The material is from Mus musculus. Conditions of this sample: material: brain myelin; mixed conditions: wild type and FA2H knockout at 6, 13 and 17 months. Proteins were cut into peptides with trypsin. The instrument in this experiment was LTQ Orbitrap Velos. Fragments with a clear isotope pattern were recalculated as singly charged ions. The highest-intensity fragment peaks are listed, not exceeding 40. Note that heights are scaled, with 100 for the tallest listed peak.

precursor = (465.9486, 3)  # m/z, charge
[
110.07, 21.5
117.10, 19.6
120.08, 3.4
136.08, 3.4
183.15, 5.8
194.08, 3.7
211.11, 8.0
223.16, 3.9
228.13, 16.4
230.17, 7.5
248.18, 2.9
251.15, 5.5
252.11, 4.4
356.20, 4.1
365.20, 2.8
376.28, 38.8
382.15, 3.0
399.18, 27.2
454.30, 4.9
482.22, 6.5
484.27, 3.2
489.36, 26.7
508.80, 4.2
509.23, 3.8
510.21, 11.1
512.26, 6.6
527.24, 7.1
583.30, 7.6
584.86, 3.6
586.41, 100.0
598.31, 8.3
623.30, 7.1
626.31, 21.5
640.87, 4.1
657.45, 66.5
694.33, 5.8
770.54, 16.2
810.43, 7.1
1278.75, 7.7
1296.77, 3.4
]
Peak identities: 110.07: imm. H, 120.08: imm. F, 211.11: b2-NH3, 223.16: HI-CO internal, 228.13: b2, 230.17: tag ion, 251.15: HI internal, 252.11: NH internal, 365.20: NHI internal, 376.28: y1, 399.18: FNH internal, 454.30: y6(2+), 489.36: y2, 512.26: FNHI internal, 527.24: QFNH internal, 584.86: y8(2+), 586.41: y3, 598.31: a5, 626.31: b5, 657.45: y4, 770.54: y5, 810.43: b7, 1296.77: y9
Likeliest peptide: VQFNHIAPLK(+229.16) [firm, 99%]
Mods: a TMT 6/10/11-plex tag on K10
Chemical formula: C63[13C]4H107N16[15N]O15
Precursor mass error: +0.2 ppm
Explained intensity: 80%
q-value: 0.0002
Source protein: Contactin-associated protein-like 2 (Cntnap2, Q9CPW0)
Protein positions: 1183-1192
Precursor neutral mass: 1394.824 Da
Residues whose order the peaks leave open: F3-N4